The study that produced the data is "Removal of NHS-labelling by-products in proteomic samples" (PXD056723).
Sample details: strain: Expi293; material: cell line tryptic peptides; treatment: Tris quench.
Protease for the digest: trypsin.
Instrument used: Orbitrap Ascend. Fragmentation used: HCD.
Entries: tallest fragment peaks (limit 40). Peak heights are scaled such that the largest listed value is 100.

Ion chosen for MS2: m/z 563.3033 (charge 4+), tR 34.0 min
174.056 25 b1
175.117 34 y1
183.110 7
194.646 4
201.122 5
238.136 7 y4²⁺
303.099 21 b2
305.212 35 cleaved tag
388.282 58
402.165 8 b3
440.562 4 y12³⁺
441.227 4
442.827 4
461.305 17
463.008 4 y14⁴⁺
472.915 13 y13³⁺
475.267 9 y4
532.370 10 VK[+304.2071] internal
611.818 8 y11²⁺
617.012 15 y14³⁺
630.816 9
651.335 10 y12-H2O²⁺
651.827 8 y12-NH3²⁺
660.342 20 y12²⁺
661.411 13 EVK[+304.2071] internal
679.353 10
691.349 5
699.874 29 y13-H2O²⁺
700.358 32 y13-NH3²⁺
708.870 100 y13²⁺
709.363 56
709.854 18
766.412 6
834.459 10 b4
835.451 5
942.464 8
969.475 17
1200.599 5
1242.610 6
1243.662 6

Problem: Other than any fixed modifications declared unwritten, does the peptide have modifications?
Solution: Yes. To report: acetylation on the N-terminus and a TMTpro tag on K4.

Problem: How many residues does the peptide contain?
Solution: Its length is 17 residues.

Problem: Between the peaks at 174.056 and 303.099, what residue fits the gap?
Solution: Subtraction gives 129.043, which matches the residue mass of glutamate (E) (129.043).

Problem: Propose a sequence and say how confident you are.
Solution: [+42.0106]-MEVK[+304.2071]PPPGRPQPDSGRR 0.99